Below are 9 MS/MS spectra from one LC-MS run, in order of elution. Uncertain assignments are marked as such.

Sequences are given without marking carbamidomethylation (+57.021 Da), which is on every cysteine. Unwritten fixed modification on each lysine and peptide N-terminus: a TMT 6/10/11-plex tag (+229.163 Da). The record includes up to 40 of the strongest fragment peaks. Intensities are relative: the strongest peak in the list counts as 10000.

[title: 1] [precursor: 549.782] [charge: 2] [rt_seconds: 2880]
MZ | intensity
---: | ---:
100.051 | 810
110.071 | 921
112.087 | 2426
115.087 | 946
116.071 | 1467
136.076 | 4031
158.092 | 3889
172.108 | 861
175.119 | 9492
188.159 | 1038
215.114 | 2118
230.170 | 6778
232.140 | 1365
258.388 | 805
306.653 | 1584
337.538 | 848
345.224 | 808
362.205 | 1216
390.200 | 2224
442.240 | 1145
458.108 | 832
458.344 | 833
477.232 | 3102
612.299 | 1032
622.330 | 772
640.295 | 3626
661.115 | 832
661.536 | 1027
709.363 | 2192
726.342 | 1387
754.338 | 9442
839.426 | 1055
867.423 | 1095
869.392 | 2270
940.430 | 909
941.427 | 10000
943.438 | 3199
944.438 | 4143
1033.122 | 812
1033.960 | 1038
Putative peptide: CSYNIGR, 99%
Molecular formula: C43[13C]4H76N13[15N]O14S | Monoisotopic mass: 1097.5491 Da | Taxon: Mus musculus | Specificity: one end was not made by the enzyme
Peak assignments:
175.12 y1
232.14 y2
345.22 y3
622.33 y5
709.36 y6
390.20 b1
477.23 b2
640.30 b3
754.34 b4
867.42 b5
158.09 y1-NH3
215.11 y2-NH3
442.24 y4-NH3
362.21 a1
612.30 a3
726.34 a4
839.43 a5
112.09 immonium R-NH3
136.08 immonium Y
230.17 whole tag

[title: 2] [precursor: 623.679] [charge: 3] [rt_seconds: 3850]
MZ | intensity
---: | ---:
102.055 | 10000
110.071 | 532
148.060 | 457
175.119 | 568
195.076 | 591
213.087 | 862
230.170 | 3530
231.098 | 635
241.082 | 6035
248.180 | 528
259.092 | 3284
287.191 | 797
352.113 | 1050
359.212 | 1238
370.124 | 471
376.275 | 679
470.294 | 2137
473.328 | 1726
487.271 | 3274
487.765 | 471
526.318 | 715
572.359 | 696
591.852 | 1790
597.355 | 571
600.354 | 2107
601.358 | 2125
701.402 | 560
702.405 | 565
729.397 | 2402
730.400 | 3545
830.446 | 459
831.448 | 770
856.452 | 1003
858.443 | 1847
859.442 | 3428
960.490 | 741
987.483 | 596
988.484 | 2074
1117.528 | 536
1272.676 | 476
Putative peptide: GPAAAPGAASPPAEPK and a sodium ion in place of a proton (+21.982 Da), position not fixed by the fragments, 40%
Peak assignments:
376.28 y1
473.33 y2
1272.68 y11
287.19 b1
526.32 b4
597.36 b5
230.17 whole tag

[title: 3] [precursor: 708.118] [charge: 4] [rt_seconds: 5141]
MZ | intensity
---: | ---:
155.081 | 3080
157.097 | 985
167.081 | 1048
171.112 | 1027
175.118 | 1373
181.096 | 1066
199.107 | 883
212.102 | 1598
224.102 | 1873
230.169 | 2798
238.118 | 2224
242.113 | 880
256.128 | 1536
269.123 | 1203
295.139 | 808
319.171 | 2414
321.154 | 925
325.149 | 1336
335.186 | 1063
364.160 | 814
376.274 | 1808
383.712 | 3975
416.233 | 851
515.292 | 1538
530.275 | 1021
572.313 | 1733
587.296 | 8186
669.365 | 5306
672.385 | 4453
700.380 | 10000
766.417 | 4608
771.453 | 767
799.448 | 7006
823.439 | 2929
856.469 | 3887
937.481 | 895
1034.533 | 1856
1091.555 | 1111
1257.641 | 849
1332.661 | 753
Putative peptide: GENGIVGPTGSVGAAGPSGPNGPPGPVGSR with an M+1 precursor, 99%
Molecular formula: C117[13C]4H195N36[15N]O41 | Monoisotopic mass: 2827.4416 Da | Taxon: Mus musculus
Peak assignments:
175.12 y1
319.17 y3
515.29 y5
572.31 y6
669.37 y7
335.19 y7 2+
766.42 y8
383.71 y8 2+
823.44 y9
937.48 y10
1034.53 y11
1091.56 y12
1332.66 y15
416.23 b2
530.28 b3
587.30 b4
700.38 b5
799.45 b6
856.47 b7
672.39 a5
771.45 a6
155.08 int(GP)
157.10 int(VG)
171.11 int(GI)
181.10 int(PT-H2O)
199.11 int(PT)
212.10 int(PN)
224.10 int(GPS-H2O)
238.12 int(GPT-H2O)
242.11 int(GPS)
256.13 int(GPT)
269.12 int(GPN)
230.17 whole tag

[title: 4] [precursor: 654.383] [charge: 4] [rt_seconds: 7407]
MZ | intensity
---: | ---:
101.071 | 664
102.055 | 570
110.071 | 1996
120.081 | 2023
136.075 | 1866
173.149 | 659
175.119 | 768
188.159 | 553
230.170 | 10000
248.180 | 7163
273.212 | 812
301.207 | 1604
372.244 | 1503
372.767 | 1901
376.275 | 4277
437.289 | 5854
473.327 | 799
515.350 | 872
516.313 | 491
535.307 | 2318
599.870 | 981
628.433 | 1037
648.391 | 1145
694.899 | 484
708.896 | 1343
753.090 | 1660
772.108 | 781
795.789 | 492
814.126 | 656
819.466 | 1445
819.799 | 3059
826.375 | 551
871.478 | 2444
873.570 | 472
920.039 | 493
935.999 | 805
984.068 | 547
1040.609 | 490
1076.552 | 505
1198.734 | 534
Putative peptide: AAYLQEN[Ammonia-loss]GKPLDEVLRK, 65% or AAYLQ[Ammonia-loss]ENGKPLDEVLRK, 5%
The fragments leave the site open.
Peak assignments, assuming the first:
376.28 y1
372.77 y4 2+
873.57 y5
437.29 y5 2+
1198.73 y8
599.87 y8 2+
920.04 y12 2+
984.07 y13 2+
1040.61 y14 2+
772.11 y16 3+
301.21 b1
372.24 b2
535.31 b3
648.39 b4
708.90 b9 2+
871.48 b12 2+
936.00 b13 2+
515.35 y2-NH3
628.43 y3-NH3
273.21 a1
101.07 immonium Q
102.06 immonium E
136.08 immonium Y
230.17 whole tag

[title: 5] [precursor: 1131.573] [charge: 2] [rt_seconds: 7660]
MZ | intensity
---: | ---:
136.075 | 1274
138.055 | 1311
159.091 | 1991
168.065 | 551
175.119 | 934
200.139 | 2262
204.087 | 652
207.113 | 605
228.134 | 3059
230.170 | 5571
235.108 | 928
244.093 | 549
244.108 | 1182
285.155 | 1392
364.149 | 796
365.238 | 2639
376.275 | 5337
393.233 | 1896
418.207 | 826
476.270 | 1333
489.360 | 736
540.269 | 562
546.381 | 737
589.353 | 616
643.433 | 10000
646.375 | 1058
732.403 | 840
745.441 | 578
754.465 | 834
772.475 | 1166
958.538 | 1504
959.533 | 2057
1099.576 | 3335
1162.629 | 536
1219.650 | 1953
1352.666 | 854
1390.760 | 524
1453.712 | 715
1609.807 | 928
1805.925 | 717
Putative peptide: YM[Oxidation]IGVTYGGDNIPLSPYR with an M+1 precursor, 45% or YM[Oxidation]IGVTYGGDN[Deamidated]IPLSPYR, 30%
The extra dalton could be deamidation or an isotope peak.
Peak assignments, assuming the first:
175.12 y1
732.40 y6
959.53 y8
393.23 b1
540.27 b2
418.21 y3-NH3
476.27 b2-CH4SO
589.35 b3-CH4SO
646.38 b4-CH4SO
745.44 b5-CH4SO
1352.67 b11-CH4SO
365.24 a1
136.08 immonium Y
230.17 whole tag

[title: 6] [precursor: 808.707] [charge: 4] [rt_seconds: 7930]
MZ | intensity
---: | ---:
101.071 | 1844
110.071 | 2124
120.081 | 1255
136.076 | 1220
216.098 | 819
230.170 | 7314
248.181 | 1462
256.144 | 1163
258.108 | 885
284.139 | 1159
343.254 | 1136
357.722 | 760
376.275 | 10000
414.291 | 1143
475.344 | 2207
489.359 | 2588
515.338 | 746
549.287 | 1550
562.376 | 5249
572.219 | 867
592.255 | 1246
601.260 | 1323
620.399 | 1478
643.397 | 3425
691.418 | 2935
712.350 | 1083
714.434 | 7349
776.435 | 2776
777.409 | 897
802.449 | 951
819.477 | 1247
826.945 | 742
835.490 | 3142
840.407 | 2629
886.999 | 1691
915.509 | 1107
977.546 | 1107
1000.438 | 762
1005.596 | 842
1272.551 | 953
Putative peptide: LATQAPWSTTEKGPLTISAQESVK with an M+1 precursor, 99%
Molecular formula: C136[13C]12H243N32[15N]3O44 | Monoisotopic mass: 3229.8167 Da | Taxon: Mus musculus
Peak assignments:
376.28 y1
475.34 y2
562.38 y3
691.42 y4
819.48 y5
977.55 y7
343.25 b1
414.29 b2
515.34 b3
643.40 b4
714.43 b5
887.00 b12 2+
915.51 b13 2+
802.45 y5-NH3
256.14 int(PW-CO)
258.11 int(QE)
284.14 int(PW)
101.07 immonium Q
230.17 whole tag

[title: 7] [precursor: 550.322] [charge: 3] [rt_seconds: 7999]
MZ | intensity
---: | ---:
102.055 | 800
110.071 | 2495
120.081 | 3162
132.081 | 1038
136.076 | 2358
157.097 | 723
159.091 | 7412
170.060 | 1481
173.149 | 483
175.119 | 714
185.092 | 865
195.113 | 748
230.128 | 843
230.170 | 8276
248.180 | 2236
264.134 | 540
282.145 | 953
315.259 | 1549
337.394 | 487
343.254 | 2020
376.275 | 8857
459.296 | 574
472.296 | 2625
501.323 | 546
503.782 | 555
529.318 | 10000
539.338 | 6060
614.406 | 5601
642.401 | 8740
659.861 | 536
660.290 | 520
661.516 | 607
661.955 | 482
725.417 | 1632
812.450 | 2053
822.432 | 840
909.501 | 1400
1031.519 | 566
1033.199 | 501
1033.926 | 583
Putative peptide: IEGLPPSWYK with an M+1 precursor, 99%
Molecular formula: C74[13C]8H124N14[15N]2O19 | Monoisotopic mass: 1646.9438 Da | Taxon: Mus musculus
Peak assignments:
376.28 y1
539.34 y2
725.42 y3
812.45 y4
909.50 y5
503.78 y6 2+
343.25 b1
472.30 b2
529.32 b3
642.40 b4
315.26 a1
501.32 a3
614.41 a4
157.10 int(PS-CO)
185.09 int(PS)
195.11 int(PP)
264.13 int(PPS-H2O)
282.15 int(PPS)
102.06 immonium E
136.08 immonium Y
159.09 immonium W
230.17 whole tag

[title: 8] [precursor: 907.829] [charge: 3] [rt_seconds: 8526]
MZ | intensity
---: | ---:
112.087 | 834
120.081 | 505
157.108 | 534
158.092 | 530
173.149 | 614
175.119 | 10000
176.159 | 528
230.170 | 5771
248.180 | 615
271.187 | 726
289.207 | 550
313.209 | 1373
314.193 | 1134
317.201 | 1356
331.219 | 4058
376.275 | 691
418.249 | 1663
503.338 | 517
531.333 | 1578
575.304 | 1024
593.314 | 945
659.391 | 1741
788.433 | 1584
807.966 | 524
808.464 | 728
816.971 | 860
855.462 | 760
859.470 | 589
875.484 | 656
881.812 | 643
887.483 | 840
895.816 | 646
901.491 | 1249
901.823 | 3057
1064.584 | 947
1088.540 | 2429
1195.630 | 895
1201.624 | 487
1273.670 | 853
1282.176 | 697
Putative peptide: STLQEANDILNNLKDFDRR with an M+1 precursor, 99%
Molecular formula: C111[13C]8H196N32[15N]2O38 | Monoisotopic mass: 2719.4659 Da | Taxon: Mus musculus
Peak assignments:
175.12 y1
331.22 y2
593.31 y4
816.97 y11 2+
317.20 b1
418.25 b2
531.33 b3
659.39 b4
788.43 b5
859.47 b6
1088.54 b8
1201.62 b9
1064.58 b15 2+
1195.63 b17 2+
1273.67 b18 2+
157.11 y1-H2O
158.09 y1-NH3
313.21 y2-H2O
314.19 y2-NH3
575.30 y4-H2O
807.97 y11-H2O 2+
808.46 y11-NH3 2+
289.21 a1
503.34 a3
901.49 precursor-H2O 3+
901.82 precursor-NH3 3+
112.09 immonium R-NH3
120.08 immonium F
230.17 whole tag

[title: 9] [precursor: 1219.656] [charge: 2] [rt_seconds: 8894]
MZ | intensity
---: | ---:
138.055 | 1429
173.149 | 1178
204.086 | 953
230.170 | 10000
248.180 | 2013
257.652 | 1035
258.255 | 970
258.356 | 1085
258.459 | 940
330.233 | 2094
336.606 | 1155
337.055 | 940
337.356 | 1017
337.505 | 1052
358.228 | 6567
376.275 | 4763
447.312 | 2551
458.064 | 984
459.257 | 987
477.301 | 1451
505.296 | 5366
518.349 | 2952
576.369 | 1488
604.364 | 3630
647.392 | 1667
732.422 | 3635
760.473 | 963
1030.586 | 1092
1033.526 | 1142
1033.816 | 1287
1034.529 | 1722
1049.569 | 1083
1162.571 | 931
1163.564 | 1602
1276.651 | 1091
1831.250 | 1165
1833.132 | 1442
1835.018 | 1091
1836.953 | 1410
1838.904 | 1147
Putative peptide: QFVQWDELLCQLEAAK with an M+2 precursor, 99%
Molecular formula: C105[13C]8H176N24[15N]2O31S | Monoisotopic mass: 2435.2925 Da | Taxon: Mus musculus
Peak assignments:
376.28 y1
447.31 y2
518.35 y3
647.39 y4
760.47 y5
358.23 b1
505.30 b2
604.36 b3
732.42 b4
1033.53 b6
1162.57 b7
330.23 a1
477.30 a2
576.37 a3
230.17 whole tag
1034.53 b6 M+1
1163.56 b7 M+1

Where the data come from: The sample was prepared from Mus musculus. Experimental condition: material: primary lung fibroblasts; tmt channels: control, hypoosmotic, hyperosmotic, low temperature, high temperature (duplicates) mixed in one run. Digestion of the proteins employed trypsin. Instrument and fragmentation method: Q Exactive, HCD.